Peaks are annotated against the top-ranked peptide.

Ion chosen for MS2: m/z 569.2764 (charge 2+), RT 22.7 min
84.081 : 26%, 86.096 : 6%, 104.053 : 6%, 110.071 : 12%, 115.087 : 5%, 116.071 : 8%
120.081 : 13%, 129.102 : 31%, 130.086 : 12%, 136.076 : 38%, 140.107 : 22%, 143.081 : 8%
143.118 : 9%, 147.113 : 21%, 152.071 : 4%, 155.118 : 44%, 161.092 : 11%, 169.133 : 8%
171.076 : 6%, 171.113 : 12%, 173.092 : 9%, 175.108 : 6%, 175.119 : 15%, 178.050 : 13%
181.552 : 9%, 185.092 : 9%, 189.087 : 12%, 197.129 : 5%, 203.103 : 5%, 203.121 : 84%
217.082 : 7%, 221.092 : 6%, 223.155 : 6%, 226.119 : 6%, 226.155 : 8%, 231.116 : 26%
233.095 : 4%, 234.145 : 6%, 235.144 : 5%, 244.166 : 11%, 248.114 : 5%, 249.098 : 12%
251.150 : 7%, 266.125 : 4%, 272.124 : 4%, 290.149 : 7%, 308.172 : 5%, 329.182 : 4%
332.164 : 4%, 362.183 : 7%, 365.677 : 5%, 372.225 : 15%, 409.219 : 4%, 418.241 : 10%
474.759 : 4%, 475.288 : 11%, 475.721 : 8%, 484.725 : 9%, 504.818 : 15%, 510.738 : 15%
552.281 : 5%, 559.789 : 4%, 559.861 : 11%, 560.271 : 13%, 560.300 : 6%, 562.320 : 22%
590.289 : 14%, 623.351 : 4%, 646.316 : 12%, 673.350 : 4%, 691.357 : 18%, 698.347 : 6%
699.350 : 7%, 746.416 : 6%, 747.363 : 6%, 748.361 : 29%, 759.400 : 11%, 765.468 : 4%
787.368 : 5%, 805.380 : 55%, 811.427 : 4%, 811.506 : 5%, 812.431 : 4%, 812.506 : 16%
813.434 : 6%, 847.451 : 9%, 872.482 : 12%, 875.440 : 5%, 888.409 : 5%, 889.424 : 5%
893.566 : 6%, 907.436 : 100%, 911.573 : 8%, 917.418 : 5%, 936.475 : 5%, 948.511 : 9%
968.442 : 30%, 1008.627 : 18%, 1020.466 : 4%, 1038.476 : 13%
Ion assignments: {"y1": 147.11, "y2": 234.15, "y4": 475.29, "y5": 562.32, "y6": 691.36, "y8": 907.44, "y9": 1038.48, "b2": 231.12, "b3": 332.16, "y1-H2O": 129.10, "y1-NH3": 130.09, "y6-H2O": 673.35, "y8-H2O": 889.42, "y9-H2O": 1020.47, "y9-H2O++": 510.74, "a2": 203.12, "prec-H2O++": 560.27, "internal SGK[Propionyl]": 329.18, "K-NH3 immonium": 84.08, "M immonium": 104.05}
Sequence: VMTDESGK[Propionyl]SK, 0.90
Mods: propionylation on K8
Formula: C46H80N12O19S
Precursor mass error: -0.1 ppm
Explained intensity: 35%
Bond coverage: 8 of 9
Stretches of unproven order: G7-K8

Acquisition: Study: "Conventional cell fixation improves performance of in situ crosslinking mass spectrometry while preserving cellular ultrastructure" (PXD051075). The study covers Escherichia coli and Homo sapiens. Conditions of this sample: strain: A549; material: cells; treatment: 4% formaldehyde fixation; dose: 1 mM labeling reagent; time: 30 min labeling; medium: Ham's F-12K with 10% FBS. Digestion protease: trypsin. The mass spectrometer used was Orbitrap Eclipse, with HCD as the fragmentation method.